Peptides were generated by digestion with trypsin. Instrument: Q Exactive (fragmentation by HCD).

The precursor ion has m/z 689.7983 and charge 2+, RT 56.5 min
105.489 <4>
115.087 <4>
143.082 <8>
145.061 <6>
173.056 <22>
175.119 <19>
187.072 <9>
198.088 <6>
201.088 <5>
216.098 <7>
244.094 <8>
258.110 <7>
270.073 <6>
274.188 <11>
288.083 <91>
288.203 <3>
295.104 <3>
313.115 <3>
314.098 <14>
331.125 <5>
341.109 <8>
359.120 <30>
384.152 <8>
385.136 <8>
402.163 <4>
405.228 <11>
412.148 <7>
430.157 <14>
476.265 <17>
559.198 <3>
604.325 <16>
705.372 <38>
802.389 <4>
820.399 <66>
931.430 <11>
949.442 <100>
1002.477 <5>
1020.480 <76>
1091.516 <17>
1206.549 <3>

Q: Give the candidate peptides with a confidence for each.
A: DGDAAEDTQAMVR
Estimated probability: 99%

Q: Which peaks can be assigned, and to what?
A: y1+ (175.12) | y2+ (274.19) | y3+ (405.23) | y4+ (476.27) | y5+ (604.33) | y6+ (705.37) | y7+ (820.40) | y8+ (949.44) | y9+ (1020.48) | y10+ (1091.52) | y11+ (1206.55) | b2+ (173.06) | b3+ (288.08) | b4+ (359.12) | b5+ (430.16) | b6+ (559.20) | y7-H2O+ (802.39) | y8-H2O+ (931.43) | y9-H2O+ (1002.48) | b3-H2O+ (270.07) | b4-H2O+ (341.11) | b5-H2O+ (412.15) | a2+ (145.06) | a4+ (331.13) | a5+ (402.16) | AA-CO internal (115.09) | AA internal (143.08) | DA internal (187.07) | AE internal (201.09) | GDA internal (244.09) | DAA internal (258.11)

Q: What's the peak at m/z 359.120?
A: The peak at m/z 359.120 is the ion b4+, which here means the first 4 residues (DGDA), charge 1+.

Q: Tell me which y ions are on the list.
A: y1, y2, y3, y4, y5, y6, y7, y8, y9, y10 and y11.

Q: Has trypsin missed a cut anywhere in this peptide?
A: There are none.

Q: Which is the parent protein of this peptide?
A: ATP-dependent RNA helicase DDX54 (DDX54, A0A8V0ZFN9, Gallus gallus), residues 39 to 51.